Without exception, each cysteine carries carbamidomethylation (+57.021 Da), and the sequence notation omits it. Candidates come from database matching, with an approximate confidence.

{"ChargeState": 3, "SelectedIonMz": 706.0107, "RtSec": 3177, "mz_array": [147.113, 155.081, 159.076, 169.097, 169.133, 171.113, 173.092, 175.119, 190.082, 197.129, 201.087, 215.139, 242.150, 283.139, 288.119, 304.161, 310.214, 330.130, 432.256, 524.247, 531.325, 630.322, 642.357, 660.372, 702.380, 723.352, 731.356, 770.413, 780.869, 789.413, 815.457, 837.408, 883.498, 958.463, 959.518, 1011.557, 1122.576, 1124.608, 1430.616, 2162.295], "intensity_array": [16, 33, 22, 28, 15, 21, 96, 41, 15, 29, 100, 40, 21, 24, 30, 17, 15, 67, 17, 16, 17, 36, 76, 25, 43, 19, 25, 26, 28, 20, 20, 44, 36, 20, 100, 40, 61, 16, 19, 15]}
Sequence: no peptide assigned
Observed mass: 2115.010 Da

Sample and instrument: The digesting enzyme was trypsin. Spectra were acquired by HCD fragmentation; the instrument was Q Exactive.